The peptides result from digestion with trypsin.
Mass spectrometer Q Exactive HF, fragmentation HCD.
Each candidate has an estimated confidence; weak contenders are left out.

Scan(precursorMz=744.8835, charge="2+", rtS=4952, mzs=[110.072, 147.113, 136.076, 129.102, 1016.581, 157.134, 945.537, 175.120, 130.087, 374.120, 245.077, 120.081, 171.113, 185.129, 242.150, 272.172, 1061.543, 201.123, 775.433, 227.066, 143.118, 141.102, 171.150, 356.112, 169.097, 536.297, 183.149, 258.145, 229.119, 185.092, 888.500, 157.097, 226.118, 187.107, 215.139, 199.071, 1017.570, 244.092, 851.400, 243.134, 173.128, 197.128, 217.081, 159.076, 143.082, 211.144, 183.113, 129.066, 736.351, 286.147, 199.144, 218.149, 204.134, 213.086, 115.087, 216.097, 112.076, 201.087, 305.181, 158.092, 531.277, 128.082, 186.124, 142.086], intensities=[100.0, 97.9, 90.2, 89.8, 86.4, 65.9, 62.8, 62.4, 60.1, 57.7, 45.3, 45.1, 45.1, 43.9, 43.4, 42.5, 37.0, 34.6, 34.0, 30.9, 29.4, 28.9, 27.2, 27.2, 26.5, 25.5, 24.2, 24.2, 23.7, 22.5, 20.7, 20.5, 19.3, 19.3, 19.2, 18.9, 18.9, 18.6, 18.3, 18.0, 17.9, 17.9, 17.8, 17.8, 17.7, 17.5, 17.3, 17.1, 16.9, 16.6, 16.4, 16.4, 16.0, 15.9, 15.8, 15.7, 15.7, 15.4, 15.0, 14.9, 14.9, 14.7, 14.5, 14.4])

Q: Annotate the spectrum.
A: 129.102 = y1-H2O; 130.087 = y1-NH3; 147.113 = y1; 217.081 = a2; 227.066 = b2-H2O; 242.150 = int. AGL; 245.077 = b2; 356.112 = b3-H2O; 374.120 = b3; 775.433 = y6; 945.537 = y8; 1016.581 = y9

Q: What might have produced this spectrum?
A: EDEVAGLTEEIRK
Probability: 0.99